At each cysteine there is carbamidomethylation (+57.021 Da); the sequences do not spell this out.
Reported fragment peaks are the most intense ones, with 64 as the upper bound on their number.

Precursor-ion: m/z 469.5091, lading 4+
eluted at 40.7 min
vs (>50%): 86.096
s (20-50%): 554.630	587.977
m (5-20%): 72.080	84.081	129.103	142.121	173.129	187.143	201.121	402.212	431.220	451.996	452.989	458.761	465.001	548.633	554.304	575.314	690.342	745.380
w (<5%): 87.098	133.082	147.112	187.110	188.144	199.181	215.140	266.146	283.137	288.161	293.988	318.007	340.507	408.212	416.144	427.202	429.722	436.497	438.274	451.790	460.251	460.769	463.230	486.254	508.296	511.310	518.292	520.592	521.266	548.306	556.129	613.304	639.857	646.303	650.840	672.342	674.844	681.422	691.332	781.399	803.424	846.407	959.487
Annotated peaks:
y1 +K: 147.112
y5: 518.292
y6 +G: 575.314
y6++: 288.161
y7 +D: 690.342
y8 +L: 803.424
y8++: 402.212
y9++ +I: 458.761
y10++ +V: 508.296
y15++: 781.399
y15+++: 521.266
b2 +VT: 201.121
b9: 959.487
y1-H2O: 129.103
y3-NH3++: 187.110
y7-H2O: 672.342
a2: 173.129
prec-H2O++++: 465.001
int. TI-CO: 187.143
int. TI: 215.140
imm. V: 72.080
imm. K-NH3: 84.081
imm. L/I: 86.096
imm. L/I iso1: 87.098
Best candidate: VTISKDDTVILDGAGDKK, 99%
Formula: C80H139N21O30
Theoretical neutral mass: 1873.9997 Da
Error: +4.1 ppm
Bonds covered: 9 of 17
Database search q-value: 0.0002
Protein: Chaperonin CPN60-2 (L484_026880, W9R5Z3)
Position in protein: 222-239
Precursor neutral mass: 1874.007 Da
Order not shown by the fragments: V1-T2, S4-T8, A14-K17

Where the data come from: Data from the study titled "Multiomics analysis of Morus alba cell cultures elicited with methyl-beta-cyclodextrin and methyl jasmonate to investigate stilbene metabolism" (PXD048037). The biological material was derived from Morus alba. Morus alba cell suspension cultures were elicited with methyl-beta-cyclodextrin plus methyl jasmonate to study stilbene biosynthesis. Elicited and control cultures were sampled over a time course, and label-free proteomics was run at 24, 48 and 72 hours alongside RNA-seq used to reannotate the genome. Sample details: material: suspension culture cells; extract: total protein, phenol extraction, tryptic digest; time: 72 h. Proteolytic enzyme: trypsin. Recorded with CID fragmentation (instrument: 6550 iFunnel Q-TOF LC/MS).